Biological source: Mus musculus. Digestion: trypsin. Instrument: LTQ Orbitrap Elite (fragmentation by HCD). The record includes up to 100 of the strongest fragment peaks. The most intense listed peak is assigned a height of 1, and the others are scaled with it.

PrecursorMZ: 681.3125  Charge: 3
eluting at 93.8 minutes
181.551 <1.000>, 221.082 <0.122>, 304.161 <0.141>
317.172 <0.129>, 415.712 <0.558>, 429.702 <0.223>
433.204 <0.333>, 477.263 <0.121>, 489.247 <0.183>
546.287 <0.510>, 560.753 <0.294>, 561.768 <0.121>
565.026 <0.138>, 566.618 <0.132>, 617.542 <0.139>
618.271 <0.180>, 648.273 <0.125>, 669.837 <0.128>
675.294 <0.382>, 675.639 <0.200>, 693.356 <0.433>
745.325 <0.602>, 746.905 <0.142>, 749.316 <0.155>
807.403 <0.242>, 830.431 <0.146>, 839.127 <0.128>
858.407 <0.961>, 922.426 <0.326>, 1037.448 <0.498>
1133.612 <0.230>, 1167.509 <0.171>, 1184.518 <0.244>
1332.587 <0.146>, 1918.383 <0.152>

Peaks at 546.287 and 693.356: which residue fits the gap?
For a gap of 147.069, the match is phenylalanine (F), with residue mass 147.068.

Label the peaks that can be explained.
304.16 = y(2), 429.70 = b(8)++, 433.20 = y(3), 546.29 = y(4), 560.75 = b(10)++, 618.27 = b(11)++, 675.29 = b(12)++, 675.64 = prec-NH3+++, 693.36 = y(5), 745.33 = b(7), 807.40 = y(6), 858.41 = b(8), 922.43 = y(7), 1037.45 = y(8), 1184.52 = y(9)

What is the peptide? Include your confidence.
PFRGDDGIFDDNFIEER
Reliability: confident

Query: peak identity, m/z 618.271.
At m/z 618.271 the ion is b(11)++, which denotes the first 11 residues (PFRGDDGIFDD), charge 2+.

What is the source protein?
Sorting nexin-3 (Snx3, O70492), residues 102 to 118.